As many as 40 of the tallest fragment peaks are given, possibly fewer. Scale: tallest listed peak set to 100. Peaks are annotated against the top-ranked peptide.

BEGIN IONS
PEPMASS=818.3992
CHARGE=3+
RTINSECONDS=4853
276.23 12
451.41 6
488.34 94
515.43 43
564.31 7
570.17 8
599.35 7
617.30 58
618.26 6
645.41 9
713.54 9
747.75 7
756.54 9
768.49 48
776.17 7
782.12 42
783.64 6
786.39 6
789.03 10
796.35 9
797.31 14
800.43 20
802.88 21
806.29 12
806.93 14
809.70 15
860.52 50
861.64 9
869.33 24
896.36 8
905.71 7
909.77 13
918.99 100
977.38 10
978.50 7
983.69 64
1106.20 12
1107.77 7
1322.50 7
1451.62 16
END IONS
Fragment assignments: 276.23: y2 +TR, 488.34: y4 +PD, 617.30: y5 +E, 797.31: y14^2, 515.43: b2 +[+304.2071]-PL, 713.54: b4 +PT, 768.49: b11^2, 869.33: b13^2 +SD, 918.99: b14^2 +V, 983.69: b15^2 +E, 599.35: y5-18, 802.88: b12-18^2, 860.52: b5 or b13-18^2, 618.26: y5+i
Best match: [+304.2071]-PLPTFPTSEC[+57.0215]TSDVEPDTR
Assignment confidence: 0.90
Calculated monoisotopic mass: 2452.1753 Da | Precursor neutral mass: 2452.176 Da

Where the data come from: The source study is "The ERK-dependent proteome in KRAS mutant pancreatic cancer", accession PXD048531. Sample source (organism): Homo sapiens. Sample conditions: material: cultured cells; health: pancreatic ductal adenocarcinoma (KRAS mutant); extract: total peptides (global proteome); multiplexed conditions: SCH772984 1 uM vs vehicle (DMSO), 1 h and 24 h; fraction: 16. Enzyme used for proteolysis: trypsin. Spectra were acquired by CID fragmentation; the instrument was Orbitrap Fusion Lumos. Fragment masses are of low resolution, good to about 0.5 m/z.